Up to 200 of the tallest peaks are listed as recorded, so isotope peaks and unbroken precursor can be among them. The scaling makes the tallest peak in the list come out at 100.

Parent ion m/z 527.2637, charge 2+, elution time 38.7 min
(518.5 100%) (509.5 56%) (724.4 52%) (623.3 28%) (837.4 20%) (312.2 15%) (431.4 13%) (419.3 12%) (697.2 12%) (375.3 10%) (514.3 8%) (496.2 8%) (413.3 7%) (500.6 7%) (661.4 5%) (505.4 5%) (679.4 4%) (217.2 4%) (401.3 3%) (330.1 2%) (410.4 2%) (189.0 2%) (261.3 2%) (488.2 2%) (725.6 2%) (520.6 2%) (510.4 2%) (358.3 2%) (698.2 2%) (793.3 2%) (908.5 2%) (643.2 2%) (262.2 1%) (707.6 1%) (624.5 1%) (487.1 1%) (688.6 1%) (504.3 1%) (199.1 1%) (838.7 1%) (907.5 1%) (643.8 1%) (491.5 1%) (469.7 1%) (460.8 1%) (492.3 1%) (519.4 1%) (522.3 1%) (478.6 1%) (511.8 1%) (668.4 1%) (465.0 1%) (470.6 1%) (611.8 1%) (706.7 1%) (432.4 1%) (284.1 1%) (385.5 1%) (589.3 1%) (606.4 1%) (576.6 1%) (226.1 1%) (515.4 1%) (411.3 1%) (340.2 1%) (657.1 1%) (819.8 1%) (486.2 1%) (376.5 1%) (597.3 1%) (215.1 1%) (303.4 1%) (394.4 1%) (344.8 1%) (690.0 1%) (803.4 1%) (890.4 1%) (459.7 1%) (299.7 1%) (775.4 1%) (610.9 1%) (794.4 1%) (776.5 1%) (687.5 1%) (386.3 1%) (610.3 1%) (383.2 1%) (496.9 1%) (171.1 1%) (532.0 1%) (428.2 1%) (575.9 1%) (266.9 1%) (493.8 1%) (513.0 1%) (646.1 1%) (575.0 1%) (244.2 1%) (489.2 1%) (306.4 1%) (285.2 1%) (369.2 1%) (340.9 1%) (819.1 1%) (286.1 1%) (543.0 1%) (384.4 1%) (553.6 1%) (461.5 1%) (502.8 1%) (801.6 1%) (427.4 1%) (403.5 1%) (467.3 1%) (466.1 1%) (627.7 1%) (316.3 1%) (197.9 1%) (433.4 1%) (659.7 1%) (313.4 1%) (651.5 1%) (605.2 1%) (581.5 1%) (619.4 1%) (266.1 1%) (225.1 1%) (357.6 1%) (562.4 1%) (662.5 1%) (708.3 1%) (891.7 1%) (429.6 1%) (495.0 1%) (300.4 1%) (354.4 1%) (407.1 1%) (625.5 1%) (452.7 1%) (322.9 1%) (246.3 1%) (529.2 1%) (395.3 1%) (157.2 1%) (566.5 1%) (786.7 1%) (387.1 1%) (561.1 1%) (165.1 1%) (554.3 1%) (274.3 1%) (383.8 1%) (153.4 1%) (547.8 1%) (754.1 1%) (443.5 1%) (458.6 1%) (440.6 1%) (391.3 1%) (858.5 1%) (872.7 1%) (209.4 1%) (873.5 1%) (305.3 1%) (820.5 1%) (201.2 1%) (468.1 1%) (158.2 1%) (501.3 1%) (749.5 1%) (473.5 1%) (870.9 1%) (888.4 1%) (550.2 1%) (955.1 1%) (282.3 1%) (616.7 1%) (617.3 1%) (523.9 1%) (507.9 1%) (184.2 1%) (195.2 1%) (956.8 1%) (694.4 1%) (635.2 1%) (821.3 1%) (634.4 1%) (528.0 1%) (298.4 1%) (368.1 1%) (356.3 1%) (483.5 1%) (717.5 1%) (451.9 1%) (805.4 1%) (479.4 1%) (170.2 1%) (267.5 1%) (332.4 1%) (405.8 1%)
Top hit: DTLTTFNNK (prob. 0.99)
PTMs: none; Formula: C45H72N12O17; Precursor error: -0.9 ppm; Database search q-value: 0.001; Stretches of unproven order: D1-T2, T5-F6, N8-K9
Peak assignments:
ion	m/z
a2	189.0
b2	217.2
y2	261.3
b3-H2O or y5^2	312.2
b3	330.1
y3	375.3
y7-H2O^2	410.4
b4-H2O	413.3
y7^2	419.3
b4	431.4
b4+i	432.4
y4-NH3	505.4
b5-H2O	514.3
b5-H2O+i	515.4
prec-H2O^2	518.5
y5	623.3
b6-H2O	661.4
b6-H2O+i	662.5
b6	679.4
y6	724.4
y6+i	725.6
y7	837.4

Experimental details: The sample analysed here came from Oncorhynchus mykiss. Conditions of this sample: material: egg; extract: 1% SDS lysate, in-gel trypsin digest. For digestion, trypsin was used. Tandem mass spectra were obtained on LTQ Orbitrap Elite by means of CID fragmentation. Expect fragment mass errors of up to 0.5 m/z.